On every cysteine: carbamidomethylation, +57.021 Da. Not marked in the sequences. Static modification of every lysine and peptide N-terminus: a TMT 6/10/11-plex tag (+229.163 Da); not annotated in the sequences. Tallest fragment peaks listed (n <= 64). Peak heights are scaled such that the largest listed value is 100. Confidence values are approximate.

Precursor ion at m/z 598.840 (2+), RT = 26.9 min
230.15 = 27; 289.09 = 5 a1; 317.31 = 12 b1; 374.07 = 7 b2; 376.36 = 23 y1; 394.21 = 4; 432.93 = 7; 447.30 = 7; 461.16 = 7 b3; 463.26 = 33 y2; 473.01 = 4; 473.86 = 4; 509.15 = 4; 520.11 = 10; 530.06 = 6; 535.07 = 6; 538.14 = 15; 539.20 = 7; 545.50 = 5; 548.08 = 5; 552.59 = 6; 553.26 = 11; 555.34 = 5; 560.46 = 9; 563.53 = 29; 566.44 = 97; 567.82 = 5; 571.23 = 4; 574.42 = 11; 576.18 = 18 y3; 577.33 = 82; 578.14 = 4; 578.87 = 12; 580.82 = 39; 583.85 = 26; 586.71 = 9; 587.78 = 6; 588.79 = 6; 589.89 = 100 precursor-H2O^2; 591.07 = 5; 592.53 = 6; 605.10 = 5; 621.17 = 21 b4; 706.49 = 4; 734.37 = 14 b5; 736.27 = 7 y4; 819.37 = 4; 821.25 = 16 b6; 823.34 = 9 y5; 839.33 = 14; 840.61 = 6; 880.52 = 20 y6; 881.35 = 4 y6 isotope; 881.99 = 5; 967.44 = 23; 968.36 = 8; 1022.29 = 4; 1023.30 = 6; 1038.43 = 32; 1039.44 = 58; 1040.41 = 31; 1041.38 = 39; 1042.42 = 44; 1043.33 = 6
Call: SGSCLSK (0.99)
Modifications: only the fixed ones
Calculated mass: 1195.6637 Da
Matched intensity: 28%
Backbone bonds with an ion: 6 of 6
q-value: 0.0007
Protein's organism: Mus musculus
Measured neutral mass: 1195.665 Da

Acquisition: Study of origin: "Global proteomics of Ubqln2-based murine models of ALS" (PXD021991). Organisms in this study: Homo sapiens and Mus musculus. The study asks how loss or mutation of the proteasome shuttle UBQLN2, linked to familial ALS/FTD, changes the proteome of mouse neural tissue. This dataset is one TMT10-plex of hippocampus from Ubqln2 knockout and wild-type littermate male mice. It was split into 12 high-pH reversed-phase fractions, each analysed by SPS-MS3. Sample details: material: hippocampus; tmt channels: Ubqln2 knockout and wild type littermates mixed; method: TMT10-plex SPS-MS3, Orbitrap Fusion; fraction: 8. Cleaved with trypsin. The technique used to fragment the peptides was CID. Low-resolution MS/MS; allow 0.5 m/z on fragment masses.